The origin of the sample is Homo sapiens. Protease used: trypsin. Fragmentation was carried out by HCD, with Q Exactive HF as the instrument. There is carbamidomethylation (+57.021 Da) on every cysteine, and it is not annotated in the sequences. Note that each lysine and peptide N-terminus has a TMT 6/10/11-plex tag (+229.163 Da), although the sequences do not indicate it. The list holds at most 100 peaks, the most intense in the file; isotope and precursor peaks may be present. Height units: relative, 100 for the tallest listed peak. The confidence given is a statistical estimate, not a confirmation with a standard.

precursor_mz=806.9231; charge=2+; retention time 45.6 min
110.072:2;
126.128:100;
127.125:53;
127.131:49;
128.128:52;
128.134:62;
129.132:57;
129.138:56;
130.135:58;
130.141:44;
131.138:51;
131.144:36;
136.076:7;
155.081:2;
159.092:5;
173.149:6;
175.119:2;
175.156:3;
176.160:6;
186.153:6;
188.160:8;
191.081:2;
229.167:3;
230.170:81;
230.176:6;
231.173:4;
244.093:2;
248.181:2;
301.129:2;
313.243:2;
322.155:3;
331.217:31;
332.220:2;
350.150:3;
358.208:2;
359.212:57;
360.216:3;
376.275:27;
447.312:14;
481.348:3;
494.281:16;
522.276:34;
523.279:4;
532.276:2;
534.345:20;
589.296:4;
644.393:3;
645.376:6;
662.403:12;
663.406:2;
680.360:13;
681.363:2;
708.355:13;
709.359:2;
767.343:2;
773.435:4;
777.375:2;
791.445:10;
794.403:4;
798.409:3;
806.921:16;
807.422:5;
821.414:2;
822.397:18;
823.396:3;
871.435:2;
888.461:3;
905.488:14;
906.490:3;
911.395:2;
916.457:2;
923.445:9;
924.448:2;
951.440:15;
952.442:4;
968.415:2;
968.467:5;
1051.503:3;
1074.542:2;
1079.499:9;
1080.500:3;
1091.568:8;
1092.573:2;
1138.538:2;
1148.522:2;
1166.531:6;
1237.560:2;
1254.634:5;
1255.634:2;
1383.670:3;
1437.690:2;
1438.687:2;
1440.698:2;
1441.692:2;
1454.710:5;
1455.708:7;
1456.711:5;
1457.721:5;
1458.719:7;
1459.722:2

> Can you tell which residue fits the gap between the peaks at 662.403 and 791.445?
Gap 129.042: glutamate (E), residue mass 129.043.

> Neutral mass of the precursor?
Taking the proton mass 1.00728 off the m/z and then multiplying by 2 gives 1611.832 Da.

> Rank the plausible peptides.
EYWNEQSAK
Assignment confidence: 99%

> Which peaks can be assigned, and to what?
376.275 y_1, 447.312 y_2, 534.345 y_3, 662.403 y_4, 791.445 y_5, 905.488 y_6, 1091.568 y_7, 1254.634 y_8, 359.212 b_1, 522.276 b_2, 708.355 b_3, 822.397 b_4, 951.440 b_5, 1079.499 b_6, 1166.531 b_7, 1237.560 b_8, 644.393 y_4-H2O, 645.376 y_4-NH3, 773.435 y_5-H2O, 888.461 y_6-NH3, 1074.542 y_7-NH3, 1148.522 b_7-H2O, 331.217 a_1, 494.281 a_2, 680.360 a_3, 794.403 a_4, 923.445 a_5, 1051.503 a_6, 1138.538 a_7, 798.409 precursor-NH3++, 806.921 precursor++, 244.093 int(NE), 301.129 int(WN), 322.155 int(YW-CO), 350.150 int(YW), 136.076 Imm-Y, 159.092 Imm-W, 230.170 tag ion, 126.128 reporter, 127.125 reporter, 127.131 reporter, 128.128 reporter, 128.134 reporter, 129.132 reporter, 129.138 reporter, 130.135 reporter, 130.141 reporter, 131.138 reporter, 131.144 reporter, 231.173 tag ion 13C, 332.220 a_1 13C, 360.216 b_1 13C, 523.279 b_2 13C, 663.406 y_4 13C, 681.363 a_3 13C, 709.359 b_3 13C, 807.422 precursor++ 13C, 823.396 b_4 13C, 906.490 y_6 13C, 924.448 a_5 13C, 952.442 b_5 13C, 1080.500 b_6 13C, 1092.573 y_7 13C, 1255.634 y_8 13C